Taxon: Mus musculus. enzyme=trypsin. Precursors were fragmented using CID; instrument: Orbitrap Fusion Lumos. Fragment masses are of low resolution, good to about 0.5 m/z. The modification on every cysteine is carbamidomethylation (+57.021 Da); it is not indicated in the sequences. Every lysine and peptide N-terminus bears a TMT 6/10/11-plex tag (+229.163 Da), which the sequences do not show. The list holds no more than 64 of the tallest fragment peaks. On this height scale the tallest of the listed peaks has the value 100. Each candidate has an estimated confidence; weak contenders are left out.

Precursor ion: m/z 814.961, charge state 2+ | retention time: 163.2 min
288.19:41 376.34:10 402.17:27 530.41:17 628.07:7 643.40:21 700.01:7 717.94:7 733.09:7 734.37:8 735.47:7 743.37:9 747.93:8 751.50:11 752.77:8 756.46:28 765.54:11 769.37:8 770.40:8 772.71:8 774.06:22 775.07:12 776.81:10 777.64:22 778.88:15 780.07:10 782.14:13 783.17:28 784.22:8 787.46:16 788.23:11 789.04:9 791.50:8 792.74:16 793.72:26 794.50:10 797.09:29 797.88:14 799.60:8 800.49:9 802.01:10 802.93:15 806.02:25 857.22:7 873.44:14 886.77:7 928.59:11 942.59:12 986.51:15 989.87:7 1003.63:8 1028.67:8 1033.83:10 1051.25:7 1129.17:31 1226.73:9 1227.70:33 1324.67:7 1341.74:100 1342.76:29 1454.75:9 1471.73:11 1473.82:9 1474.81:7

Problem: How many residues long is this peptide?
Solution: Its length is 13 residues.

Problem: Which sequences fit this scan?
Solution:
1. GDQILSVNGIDLR	0.99

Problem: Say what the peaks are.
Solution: {"288.19": "y2", "402.17": "b2", "530.41": "b3", "643.40": "b4", "756.46": "b5", "769.37": "y7-NH3", "806.02": "parent-H2O++", "873.44": "y8", "942.59": "b7", "986.51": "y9", "1226.73": "b10", "1227.70": "y11", "1341.74": "b11", "1342.76": "y12", "1454.75": "b12"}

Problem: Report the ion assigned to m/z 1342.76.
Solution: The signal at m/z 1342.76 corresponds to y12, namely the last 12 residues (DQILSVNGIDLR), charge 1+.

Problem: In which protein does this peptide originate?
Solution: Disks large homolog 2 (Dlg2, Q91XM9), residues 464 to 476.

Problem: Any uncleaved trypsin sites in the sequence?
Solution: Count: 0.

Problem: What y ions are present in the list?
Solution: y2, y8, y9, y11 and y12.